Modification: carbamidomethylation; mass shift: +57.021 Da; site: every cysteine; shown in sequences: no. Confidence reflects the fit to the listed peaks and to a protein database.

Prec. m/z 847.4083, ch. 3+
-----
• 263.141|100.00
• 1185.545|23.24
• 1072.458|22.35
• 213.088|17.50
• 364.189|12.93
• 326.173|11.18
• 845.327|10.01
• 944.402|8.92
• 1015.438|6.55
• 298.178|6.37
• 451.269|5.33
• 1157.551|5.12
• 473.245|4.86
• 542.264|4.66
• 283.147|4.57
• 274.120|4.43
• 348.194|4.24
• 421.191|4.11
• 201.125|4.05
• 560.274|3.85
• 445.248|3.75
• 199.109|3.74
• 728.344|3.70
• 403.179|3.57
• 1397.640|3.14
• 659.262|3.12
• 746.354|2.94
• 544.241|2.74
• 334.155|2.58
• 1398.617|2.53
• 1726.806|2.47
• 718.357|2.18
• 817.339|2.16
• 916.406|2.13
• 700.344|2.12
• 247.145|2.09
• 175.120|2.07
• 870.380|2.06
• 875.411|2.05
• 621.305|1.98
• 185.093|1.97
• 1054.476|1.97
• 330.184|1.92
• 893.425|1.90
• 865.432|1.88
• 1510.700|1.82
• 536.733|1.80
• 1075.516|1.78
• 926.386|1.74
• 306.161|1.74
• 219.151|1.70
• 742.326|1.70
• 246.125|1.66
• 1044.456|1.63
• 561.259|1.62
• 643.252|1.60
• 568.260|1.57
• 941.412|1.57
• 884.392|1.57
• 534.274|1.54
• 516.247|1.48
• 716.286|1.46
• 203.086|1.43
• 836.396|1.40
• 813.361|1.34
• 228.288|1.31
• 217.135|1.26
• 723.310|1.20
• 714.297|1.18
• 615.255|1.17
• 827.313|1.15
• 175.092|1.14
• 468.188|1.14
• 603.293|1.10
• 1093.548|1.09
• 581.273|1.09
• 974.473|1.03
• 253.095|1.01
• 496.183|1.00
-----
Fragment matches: 263.141 -> y2; 364.189 -> y3; 203.086 -> b2; 544.241 -> b5; 659.262 -> b6; 716.286 -> b7; 845.327 -> b8; 944.402 -> b9; 1015.438 -> b10; 1072.458 -> b11; 536.733 -> b11²⁺; 1185.545 -> b12; 1510.700 -> b15; 445.248 -> y4-H2O; 865.432 -> y7-H2O; 827.313 -> b8-H2O; 926.386 -> b9-H2O; 1726.806 -> b17-H2O; 175.092 -> a2; 817.339 -> a8; 916.406 -> a9; 1044.456 -> a11; 1157.551 -> a12; 185.093 -> int. PD-CO; 199.109 -> int. TP; 201.125 -> int. VT; 213.088 -> int. PD; 219.151 -> int. FV-CO; 246.125 -> int. SW-CO; 247.145 -> int. FV; 253.095 -> int. HD; 274.120 -> int. SW; 298.178 -> int. VTP; 306.161 -> int. WF-CO; 326.173 -> int. LPD; 330.184 -> int. IFS-H2O; 334.155 -> int. WF; 348.194 -> int. IFS; 403.179 -> int. FSW-H2O; 421.191 -> int. FSW; 473.245 -> int. PDIF; 534.274 -> int. IFSW; 560.274 -> int. PDIFS; 568.260 -> int. FSWF; 746.354 -> int. PDIFSW
Proposed sequence: MAFGHDGEVAGLPDIFSWFVTPF (prob. 99%)
PTMs: none; Chemical formula: C122H166N26O32S; Calculated monoisotopic mass: 2539.1882 Da; Precursor error: +5.8 ppm; Bonds covered: 12 of 22; Source protein: Low molecular mass lipoprotein 4 (LP4, Q00801); Species: Bombyx mori; Neutral mass: 2539.203 Da

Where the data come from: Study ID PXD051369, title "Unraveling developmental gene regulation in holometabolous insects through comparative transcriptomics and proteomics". The sample was obtained from Bombyx mori. Sample conditions: material: whole animal; time: egg, freshly laid (white); stage: egg. Proteins were proteolysed with trypsin. Fragmentation: HCD; instrument: Orbitrap Exploris 480.